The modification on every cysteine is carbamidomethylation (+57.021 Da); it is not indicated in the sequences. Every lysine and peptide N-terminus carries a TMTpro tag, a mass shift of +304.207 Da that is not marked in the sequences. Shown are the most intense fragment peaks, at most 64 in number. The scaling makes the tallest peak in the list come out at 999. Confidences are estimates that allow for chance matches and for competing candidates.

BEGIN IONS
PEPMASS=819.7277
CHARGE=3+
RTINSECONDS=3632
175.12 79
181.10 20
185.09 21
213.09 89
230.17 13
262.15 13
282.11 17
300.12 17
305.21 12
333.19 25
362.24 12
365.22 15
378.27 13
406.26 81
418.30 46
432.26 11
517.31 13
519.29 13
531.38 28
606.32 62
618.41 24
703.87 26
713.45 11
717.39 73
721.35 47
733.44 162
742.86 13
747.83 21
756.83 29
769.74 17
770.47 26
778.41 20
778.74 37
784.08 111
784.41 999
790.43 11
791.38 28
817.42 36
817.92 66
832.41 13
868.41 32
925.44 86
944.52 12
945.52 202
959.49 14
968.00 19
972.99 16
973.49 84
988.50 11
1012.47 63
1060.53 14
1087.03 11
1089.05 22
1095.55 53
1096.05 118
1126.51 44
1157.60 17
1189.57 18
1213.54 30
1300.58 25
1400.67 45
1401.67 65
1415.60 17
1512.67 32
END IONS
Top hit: ILSDPDPDSSNSGFDSSVASR
Reliability: 99%
PTMs: only the fixed ones
Chemical formula: C96[13C]7H162N26[15N]2O41
Mass error: -0.6 ppm
Bonds covered: 19 of 20
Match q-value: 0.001
Protein match: CCR4-NOT transcription complex subunit 11 (Cnot11, Q9CWN7)
Observed mass: 2456.161 Da
Specificity: one end was not made by the enzyme
Peak labels:
  175.12 y1
  262.15 y2
  282.11 int SDP-H2O
  300.12 int SDP
  305.21 cleaved tag
  333.19 y3
  418.30 b1
  432.26 y4
  519.29 y5
  531.38 b2
  606.32 y6
  618.41 b3
  721.35 y7
  733.44 b4
  747.83 y15-H2O++
  756.83 y15++
  868.41 y8
  925.44 y9
  945.52 b6
  1012.47 y10
  1126.51 y11
  1157.60 b8
  1213.54 y12
  1300.58 y13
  1415.60 y14
  1512.67 y15

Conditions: The material is from Mus musculus. Enzyme used for proteolysis: trypsin. Note that fragmentation was by HCD.